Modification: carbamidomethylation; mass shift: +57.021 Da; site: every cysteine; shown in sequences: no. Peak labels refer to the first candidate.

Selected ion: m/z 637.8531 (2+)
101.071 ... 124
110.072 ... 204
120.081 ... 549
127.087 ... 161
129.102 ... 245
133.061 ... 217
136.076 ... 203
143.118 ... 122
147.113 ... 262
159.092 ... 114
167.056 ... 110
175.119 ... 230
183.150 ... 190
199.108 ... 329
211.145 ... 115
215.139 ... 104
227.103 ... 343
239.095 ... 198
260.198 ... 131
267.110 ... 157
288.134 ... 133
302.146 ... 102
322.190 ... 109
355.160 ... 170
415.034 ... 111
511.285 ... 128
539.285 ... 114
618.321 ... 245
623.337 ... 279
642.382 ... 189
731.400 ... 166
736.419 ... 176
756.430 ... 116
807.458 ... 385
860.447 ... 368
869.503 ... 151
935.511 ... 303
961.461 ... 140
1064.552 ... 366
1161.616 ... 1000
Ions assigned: {"Q immonium": 101.071, "y1-H2O": 129.102, "Y immonium": 136.076, "y1": 147.113, "a2": 183.150, "b2": 211.145, "y2": 260.198, "int(PEQ)": 355.160, "a5": 511.285, "b5": 539.285, "y5": 623.337, "y6": 736.419, "y7": 807.458, "y8": 935.511, "y9": 1064.552, "y10": 1161.616}
Possible peptides:
1. LPEQAIAEYLK (firm, 99%)
Precursor mass error: -0.1 ppm
Share of listed intensity explained: 47%
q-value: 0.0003
Protein: Aconitate hydratase B (acnB, Q9I2V5)
Protein positions: 614-624
Taxon: Pseudomonas aeruginosa
Measured neutral mass: 1273.692 Da

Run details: The sample was obtained from Pseudomonas aeruginosa BWHPSA046. Recorded for this sample: strain: PAO1; material: total cell lysate; extract: streptavidin enrichment of desthiobiotin-clicked proteins. The peptides result from digestion with trypsin. Mass spectrometer: Q Exactive Plus. Fragment m/z values are singly charged equivalents where a charge could be assigned, and as recorded otherwise.